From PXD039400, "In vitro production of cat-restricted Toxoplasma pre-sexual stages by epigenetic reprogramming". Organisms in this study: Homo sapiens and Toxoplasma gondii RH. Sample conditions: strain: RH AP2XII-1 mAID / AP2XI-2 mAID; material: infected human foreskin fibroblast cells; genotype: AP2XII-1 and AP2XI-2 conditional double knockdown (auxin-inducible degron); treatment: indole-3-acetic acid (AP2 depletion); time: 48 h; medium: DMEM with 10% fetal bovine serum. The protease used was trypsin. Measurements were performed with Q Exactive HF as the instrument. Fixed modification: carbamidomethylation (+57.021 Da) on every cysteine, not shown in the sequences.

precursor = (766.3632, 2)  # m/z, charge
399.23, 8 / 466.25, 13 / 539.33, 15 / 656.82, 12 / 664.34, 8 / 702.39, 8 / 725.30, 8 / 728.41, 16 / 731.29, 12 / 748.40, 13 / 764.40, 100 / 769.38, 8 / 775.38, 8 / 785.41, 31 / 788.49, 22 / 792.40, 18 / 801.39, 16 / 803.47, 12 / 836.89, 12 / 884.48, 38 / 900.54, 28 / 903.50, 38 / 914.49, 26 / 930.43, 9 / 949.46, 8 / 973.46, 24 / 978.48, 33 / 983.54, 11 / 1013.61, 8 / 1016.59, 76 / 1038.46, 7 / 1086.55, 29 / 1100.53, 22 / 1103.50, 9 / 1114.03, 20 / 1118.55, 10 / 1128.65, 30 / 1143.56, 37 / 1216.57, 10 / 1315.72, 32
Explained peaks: 664.34 y5; 792.40 y6 +Q; 978.48 y7 +W; 728.41 y6-CH4SO; 775.38 y6-NH3; 914.49 y7-CH4SO
Candidate: YGFWWQQTM[Oxidation]LR
Confidence in the match: 90%
Also possible: none
Modifications: oxidation on M9
Chemical formula: C73H98N18O17S
Monoisotopic mass: 1530.7078 Da
Mass error: +2.6 ppm
Share of listed intensity explained: 13%
Backbone bonds with an ion: 3 of 10
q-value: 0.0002
Residues whose order the peaks leave open: Y1-W4, Q7-R11